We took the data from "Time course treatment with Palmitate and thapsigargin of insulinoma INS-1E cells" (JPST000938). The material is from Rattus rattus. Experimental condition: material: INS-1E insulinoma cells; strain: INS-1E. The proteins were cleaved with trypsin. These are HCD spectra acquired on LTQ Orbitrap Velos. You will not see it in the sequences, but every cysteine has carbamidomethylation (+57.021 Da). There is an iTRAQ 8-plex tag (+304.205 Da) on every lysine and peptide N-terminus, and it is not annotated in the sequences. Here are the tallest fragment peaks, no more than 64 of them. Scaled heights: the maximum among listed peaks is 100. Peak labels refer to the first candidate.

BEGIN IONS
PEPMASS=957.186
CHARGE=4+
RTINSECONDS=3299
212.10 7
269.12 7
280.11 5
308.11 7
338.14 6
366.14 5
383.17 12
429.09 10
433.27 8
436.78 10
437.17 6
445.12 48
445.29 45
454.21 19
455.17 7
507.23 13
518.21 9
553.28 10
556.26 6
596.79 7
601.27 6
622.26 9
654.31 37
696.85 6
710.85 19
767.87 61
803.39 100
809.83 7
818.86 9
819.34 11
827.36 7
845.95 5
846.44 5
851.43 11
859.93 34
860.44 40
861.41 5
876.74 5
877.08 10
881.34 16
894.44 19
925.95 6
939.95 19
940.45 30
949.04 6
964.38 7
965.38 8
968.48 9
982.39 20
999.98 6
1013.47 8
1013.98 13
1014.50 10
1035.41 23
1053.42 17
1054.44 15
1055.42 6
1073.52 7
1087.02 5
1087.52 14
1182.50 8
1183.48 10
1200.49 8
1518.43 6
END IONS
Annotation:
* 507.23 = y4
* 622.26 = y5
* 881.34 = y8
* 982.39 = y9
* 1053.42 = y10
* 1200.49 = y11
* 827.36 = y16++
* 1054.44 = y19++
* 433.27 = b1
* 553.28 = b7++
* 596.79 = b8++
* 654.31 = b9++
* 710.85 = b10++
* 767.87 = b11++
* 803.39 = b12++
* 859.93 = b13++
* 939.95 = b14++
* 1013.47 = b15++
* 1087.02 = b16++
* 964.38 = y9-H2O
* 965.38 = y9-NH3
* 1035.41 = y10-H2O
* 518.21 = y10-H2O++
* 1182.50 = y11-H2O
* 1183.48 = y11-NH3
* 1087.52 = b7-H2O
* 851.43 = b13-NH3++
* 212.10 = int(PN)
* 269.12 = int(PNG)
* 280.11 = int(CF-CO)
* 308.11 = int(CF)
* 383.17 = int(PNGN)
* 454.21 = int(PNGNA)
* 455.17 = int(CFF)
* 601.27 = int(PNGNAF)
* 860.44 = b13++ isotope
* 940.45 = b14++ isotope
* 1013.98 = b15++ isotope
* 1014.50 = b15++ 2nd isotope
Sequence: QTFTGHESDINAICFFPNGNAFATGSDDATCR, high
Mods: only the fixed ones | Elemental formula: C156[13C]7H241N46[15N]O56S2 | Explained intensity: 72% | Neutral mass: 3824.715 Da | Order taken from the database: T2-E7, P17-A21, G25-D27, A29-R32